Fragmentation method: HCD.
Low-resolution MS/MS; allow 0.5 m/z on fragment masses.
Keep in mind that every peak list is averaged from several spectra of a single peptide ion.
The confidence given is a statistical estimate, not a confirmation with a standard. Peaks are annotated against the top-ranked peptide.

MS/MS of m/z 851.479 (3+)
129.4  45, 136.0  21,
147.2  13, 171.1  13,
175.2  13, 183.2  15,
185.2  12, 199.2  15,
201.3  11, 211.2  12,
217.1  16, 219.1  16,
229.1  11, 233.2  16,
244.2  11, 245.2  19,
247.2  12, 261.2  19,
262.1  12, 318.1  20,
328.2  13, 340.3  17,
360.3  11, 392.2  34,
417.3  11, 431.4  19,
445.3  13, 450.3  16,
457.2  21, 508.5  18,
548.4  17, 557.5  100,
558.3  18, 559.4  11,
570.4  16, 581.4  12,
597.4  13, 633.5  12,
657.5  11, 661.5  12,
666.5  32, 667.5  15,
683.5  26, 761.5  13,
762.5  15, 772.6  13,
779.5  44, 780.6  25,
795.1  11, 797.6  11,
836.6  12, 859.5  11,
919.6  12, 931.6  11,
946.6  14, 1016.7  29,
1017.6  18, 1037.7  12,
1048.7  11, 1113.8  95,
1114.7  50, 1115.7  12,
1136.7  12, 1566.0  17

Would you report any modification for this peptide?
Yes, namely oxidation on M3.

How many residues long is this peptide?
23 residues long.

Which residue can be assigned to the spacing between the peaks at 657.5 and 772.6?
Between the peaks lies a gap of 115.1, matching aspartate (D), for which the residue mass is 115.0.

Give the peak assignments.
{"147.2": "y1", "261.2": "y2", "431.4": "y4", "657.5": "y6", "772.6": "y7", "919.6": "y8", "1016.7": "y9", "1113.8": "y10", "557.5": "y10²⁺", "1566.0": "y14", "946.6": "y17²⁺", "245.2": "b2", "392.2": "b3", "548.4": "b5", "661.5": "b6", "859.5": "b8", "244.2": "y2-NH3", "217.1": "a2", "1017.6": "y9 iso1", "1114.7": "y10 iso1"}

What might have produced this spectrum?
MIM(ox)VGLPTKPLEIPPFDLIIGNK - 95%

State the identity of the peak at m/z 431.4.
That peak, m/z 431.4, is y4: the last 4 residues (IGNK), charge 1+.

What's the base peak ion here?
m/z 557.5 = y10²⁺; the last 10 residues (PPFDLIIGNK), charge 2+.

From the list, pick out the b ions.
b2, b3, b5, b6 and b8.

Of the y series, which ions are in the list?
y1, y2, y4, y6, y7, y8, y9, y10, y14 and y17.